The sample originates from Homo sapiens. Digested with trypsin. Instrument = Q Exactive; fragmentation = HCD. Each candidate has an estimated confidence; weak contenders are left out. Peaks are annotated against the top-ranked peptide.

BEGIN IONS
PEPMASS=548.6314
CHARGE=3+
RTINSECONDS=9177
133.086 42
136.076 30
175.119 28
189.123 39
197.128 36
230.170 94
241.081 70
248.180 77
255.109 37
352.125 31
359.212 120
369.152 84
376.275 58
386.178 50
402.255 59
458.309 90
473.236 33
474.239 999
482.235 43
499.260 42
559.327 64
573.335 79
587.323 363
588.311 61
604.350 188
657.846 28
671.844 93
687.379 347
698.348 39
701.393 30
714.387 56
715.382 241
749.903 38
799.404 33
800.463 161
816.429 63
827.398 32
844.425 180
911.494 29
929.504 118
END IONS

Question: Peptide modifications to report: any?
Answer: Yes. The peptide carries the following: a TMT 6/10/11-plex tag on the N-terminus.

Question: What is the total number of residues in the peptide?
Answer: Its length is 12 residues.

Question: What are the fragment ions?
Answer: y2 +AV = 189.123 | y4 +RL = 458.309 | y5 +D = 573.335 | y6 +N = 687.379 | y7 +L = 800.463 | y8 +E = 929.504 | b1 +[TMT6plex]-E = 359.212 | b2 +D = 474.239 | b3 +L = 587.323 | b4 +Q = 715.382 | b5 +E = 844.425 | b9++ = 671.844 | y8-H2O = 911.494 | b5-NH3 = 827.398 | a3 = 559.327 | a5 = 816.429 | int. NDR = 386.178 | int. LNDR = 499.260 | intact tag = 230.170

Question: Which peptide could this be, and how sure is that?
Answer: [TMT6plex]-EDLQELNDRLAV
Estimated confidence: secure, 99%